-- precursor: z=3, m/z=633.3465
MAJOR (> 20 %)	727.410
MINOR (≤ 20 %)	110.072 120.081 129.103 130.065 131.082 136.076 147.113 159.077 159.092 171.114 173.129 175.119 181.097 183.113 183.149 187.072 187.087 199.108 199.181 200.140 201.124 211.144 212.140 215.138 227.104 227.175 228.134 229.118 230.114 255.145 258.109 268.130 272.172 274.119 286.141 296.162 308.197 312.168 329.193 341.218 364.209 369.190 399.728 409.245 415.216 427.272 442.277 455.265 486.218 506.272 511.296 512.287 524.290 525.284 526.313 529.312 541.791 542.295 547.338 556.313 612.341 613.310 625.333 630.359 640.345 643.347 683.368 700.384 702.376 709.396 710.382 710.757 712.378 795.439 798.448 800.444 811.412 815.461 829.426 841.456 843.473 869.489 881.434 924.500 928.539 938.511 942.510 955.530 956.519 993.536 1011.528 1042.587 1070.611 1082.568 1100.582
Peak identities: 727.410 -> y7; 798.448 -> y8; 829.426 -> b7; 956.519 -> y10; 364.209 -> y7++; 630.359 -> y6; 171.114 -> a2; 869.489 -> y9; 1011.528 -> b9-H2O; 529.312 -> y5; 159.092 -> immonium W; 811.412 -> b7-H2O; 199.108 -> b2; 455.265 -> int PPIF; 643.347 -> b6; 201.124 -> int LS; 329.193 -> y3; 120.081 -> immonium F; 175.119 -> y1; 308.197 -> int PPI; 183.113 -> int LS-H2O; 542.295 -> int PPIFS; 710.382 -> y7-NH3; 556.313 -> b5; 159.077 -> int SA; 942.510 -> b8; 442.277 -> y4; 183.149 -> int PI-CO; 399.728 -> y8++; 625.333 -> b6-H2O; 1082.568 -> b10-H2O; 211.144 -> int PI; 409.245 -> b4; 709.396 -> y7-H2O; 230.114 -> int SAA; 272.172 -> y2; 312.168 -> y3-NH3; 938.511 -> y10-H2O; 841.456 -> y16-H2O++; 131.082 -> int SA-CO; 1100.582 -> b10; 511.296 -> y5-H2O; 268.130 -> int PTS-H2O; 274.119 -> int SW; 924.500 -> b8-H2O; 512.287 -> y5-NH3; 255.145 -> y2-NH3; 181.097 -> b2-H2O; 296.162 -> b3; 612.341 -> y6-H2O; 286.141 -> int PTS; 173.129 -> int LS-CO
Ranking:
* TPPIFSWLSAAPTSLGPR (confidence 99%)
Elemental formula: C89H136N22O24; Calculated mass: 1897.0098 Da; Error: +4.2 ppm; Backbone bonds with an ion: 16 of 17; Protein: Myeloid cell surface antigen CD33 (CD33, P20138); Species: Homo sapiens; Observed mass: 1897.018 Da; Order not shown by the fragments: T1-P2

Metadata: Material from Homo sapiens was analysed. The spectra were recorded with HCD fragmentation.